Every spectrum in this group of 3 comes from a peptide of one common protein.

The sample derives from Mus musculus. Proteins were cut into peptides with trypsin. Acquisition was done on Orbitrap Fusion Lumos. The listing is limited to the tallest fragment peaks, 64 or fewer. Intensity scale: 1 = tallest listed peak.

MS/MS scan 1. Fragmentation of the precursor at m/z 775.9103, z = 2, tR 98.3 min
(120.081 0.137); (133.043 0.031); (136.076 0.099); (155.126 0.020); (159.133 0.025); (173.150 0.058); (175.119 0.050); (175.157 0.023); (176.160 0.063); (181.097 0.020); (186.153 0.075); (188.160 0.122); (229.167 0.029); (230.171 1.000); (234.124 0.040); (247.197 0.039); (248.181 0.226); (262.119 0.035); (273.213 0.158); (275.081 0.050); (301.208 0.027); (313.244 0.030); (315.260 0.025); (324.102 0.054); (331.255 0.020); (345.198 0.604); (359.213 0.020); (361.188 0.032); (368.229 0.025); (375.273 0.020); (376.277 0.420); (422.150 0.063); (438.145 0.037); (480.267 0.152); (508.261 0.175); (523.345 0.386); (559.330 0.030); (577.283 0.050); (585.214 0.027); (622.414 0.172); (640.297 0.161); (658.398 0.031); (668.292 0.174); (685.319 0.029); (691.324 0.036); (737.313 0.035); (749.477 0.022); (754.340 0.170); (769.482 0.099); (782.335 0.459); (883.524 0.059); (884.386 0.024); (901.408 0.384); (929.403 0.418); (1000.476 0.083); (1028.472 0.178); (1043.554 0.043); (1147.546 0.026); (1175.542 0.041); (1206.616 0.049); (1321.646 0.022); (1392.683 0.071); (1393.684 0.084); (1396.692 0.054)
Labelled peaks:
mz,ion
376.28,y1
523.35,y2
622.41,y3
769.48,y4
883.52,y5
1043.55,y6
1206.62,y7
345.20,b1
508.26,b2
668.29,b3
782.34,b4
929.40,b5
1028.47,b6
1175.54,b7
480.27,a2
640.30,a3
754.34,a4
901.41,a5
1000.48,a6
1147.55,a7
234.12,internal-NF-CO
262.12,internal-NF
275.08,internal-C[+57.0215]N
324.10,internal-YC[+57.0215]
361.19,internal-NFV
422.15,internal-C[+57.0215]NF
438.15,internal-YC[+57.0215]N
585.21,internal-YC[+57.0215]NF
120.08,immonium F
133.04,immonium C(cam)
136.08,immonium Y
230.17,tag ion
Likeliest peptide: [+229.1629]-DYC[+57.0215]NFVFK[+229.1629]
Probability: 0.99
Lower-ranked matches: none found

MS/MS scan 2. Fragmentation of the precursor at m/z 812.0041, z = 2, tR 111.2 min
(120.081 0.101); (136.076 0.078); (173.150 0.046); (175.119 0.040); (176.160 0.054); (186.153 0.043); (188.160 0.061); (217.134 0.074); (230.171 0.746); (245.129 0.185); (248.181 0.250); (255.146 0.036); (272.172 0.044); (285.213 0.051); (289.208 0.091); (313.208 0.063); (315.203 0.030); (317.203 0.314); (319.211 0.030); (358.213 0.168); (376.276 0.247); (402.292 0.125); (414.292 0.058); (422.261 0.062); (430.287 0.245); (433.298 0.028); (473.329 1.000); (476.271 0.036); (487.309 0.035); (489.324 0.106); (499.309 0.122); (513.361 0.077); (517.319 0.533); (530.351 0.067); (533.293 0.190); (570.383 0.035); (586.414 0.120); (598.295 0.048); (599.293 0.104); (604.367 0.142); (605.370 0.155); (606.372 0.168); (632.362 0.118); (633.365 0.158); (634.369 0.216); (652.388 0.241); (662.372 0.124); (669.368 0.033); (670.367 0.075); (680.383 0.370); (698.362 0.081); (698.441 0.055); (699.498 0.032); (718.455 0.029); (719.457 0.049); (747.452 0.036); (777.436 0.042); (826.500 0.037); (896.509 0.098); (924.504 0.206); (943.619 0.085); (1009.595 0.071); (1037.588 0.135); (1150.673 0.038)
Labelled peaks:
mz,ion
376.28,y1
473.33,y2
586.41,y3
699.50,y4
943.62,y6
317.20,b1
430.29,b2
517.32,b3
680.38,b4
777.44,b5
924.50,b6
1037.59,b7
1150.67,b8
499.31,b3-H2O
662.37,b4-H2O
289.21,a1
402.29,a2
489.32,a3
652.39,a4
896.51,a6
1009.60,a7
217.13,internal-PF-CO
245.13,internal-PF
358.21,internal-PFL
120.08,immonium F
136.08,immonium Y
230.17,tag ion
Likeliest peptide: [+229.1629]-SLSYPFLLPK[+229.1629]
Probability: 0.99
Lower-ranked matches: none found

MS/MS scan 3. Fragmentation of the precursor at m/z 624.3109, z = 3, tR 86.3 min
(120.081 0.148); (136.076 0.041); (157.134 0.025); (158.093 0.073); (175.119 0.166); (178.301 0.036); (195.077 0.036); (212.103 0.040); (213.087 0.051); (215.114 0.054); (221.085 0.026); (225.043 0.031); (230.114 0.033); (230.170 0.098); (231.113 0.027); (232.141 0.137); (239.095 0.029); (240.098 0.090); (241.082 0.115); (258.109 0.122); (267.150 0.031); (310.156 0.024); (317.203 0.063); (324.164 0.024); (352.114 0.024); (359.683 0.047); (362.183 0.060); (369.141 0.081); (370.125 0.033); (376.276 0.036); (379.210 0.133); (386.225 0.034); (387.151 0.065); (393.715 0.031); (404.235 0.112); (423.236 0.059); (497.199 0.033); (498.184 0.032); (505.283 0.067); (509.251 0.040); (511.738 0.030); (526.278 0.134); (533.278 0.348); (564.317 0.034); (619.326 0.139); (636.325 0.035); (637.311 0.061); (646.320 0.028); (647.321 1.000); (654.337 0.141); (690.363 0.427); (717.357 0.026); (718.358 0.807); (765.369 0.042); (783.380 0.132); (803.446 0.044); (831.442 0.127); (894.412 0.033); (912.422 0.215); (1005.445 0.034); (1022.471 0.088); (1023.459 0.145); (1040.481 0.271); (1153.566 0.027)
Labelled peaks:
mz,ion
175.12,y1
232.14,y2
379.21,y3
526.28,y4
654.34,y5
783.38,y6
912.42,y7
1040.48,y8
1153.57,y9
317.20,b1
404.24,b2
533.28,b3
647.32,b4
718.36,b5
831.44,b6
158.09,y1-NH3
215.11,y2-NH3
362.18,y3-NH3
509.25,y4-NH3
637.31,y5-NH3
765.37,y6-H2O
894.41,y7-H2O
1022.47,y8-H2O
1023.46,y8-NH3
511.74,y8-H2O 2+
386.23,b2-H2O
505.28,a3
619.33,a4
690.36,a5
803.45,a6
230.11,internal-QE-CO
240.10,internal-QE-H2O
258.11,internal-QE
369.14,internal-QEE-H2O
387.15,internal-QEE
120.08,immonium F
230.17,tag ion
Likeliest peptide: [+229.1629]-SSENAIQEEQFFGR
Probability: 0.99
Lower-ranked matches: none found

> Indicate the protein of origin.
Phospholipase D1 (Pld1, Q9Z280).

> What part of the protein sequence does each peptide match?
SSENAIQEEQFFGR (166-179), DYCNFVFK (648-655), SLSYPFLLPK (713-722).

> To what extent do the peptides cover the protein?
Of 1074 residues, they cover 32 (3%).